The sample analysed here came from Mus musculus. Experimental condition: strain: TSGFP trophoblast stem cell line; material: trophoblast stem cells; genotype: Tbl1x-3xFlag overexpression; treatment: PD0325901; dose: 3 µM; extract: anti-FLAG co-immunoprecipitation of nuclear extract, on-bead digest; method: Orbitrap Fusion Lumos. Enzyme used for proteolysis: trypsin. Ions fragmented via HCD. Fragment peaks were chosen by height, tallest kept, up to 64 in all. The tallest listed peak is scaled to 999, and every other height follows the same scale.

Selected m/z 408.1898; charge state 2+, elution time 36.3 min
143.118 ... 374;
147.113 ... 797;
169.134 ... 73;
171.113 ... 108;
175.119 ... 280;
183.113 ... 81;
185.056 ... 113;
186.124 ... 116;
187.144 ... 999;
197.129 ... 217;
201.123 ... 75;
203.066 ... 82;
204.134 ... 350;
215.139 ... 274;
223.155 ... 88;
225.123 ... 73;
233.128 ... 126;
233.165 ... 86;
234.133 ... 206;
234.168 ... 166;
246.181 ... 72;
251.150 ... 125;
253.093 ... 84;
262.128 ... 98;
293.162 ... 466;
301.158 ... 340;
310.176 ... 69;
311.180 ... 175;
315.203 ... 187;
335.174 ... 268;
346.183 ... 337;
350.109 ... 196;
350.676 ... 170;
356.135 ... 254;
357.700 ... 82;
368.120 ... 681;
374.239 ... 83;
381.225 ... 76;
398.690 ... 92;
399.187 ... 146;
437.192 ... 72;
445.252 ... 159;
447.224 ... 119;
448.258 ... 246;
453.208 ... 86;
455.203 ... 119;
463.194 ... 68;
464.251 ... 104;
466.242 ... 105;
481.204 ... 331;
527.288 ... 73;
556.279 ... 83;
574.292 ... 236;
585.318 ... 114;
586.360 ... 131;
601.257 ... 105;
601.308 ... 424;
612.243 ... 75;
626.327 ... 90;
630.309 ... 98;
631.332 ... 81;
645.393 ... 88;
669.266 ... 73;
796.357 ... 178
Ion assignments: 147.113 = y1, 186.124 = y2-18, 203.066 = a2, 204.134 = y2, 293.162 = y5^2+, 335.174 = y3, 350.109 = b3-18, 350.676 = y6^2+, 368.120 = b3, 399.187 = p-18^2+, 448.258 = y4, 453.208 = a4, 463.194 = b4-18, 481.204 = b4, 585.318 = y5, 612.243 = b5, 669.266 = b6
Leading candidate: DDHLMGK (firm)
Formula: C33H54N10O12S
Monoisotopic mass: 814.3643 Da
Precursor error: +0.9 ppm
Share of listed intensity explained: 36%
Bonds covered: 6 of 6
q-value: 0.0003
Protein: Luc7-like protein 3 (Luc7l3, Q5SUF2)
Residues: 209-215
Species: Mus musculus
Precursor neutral mass: 814.365 Da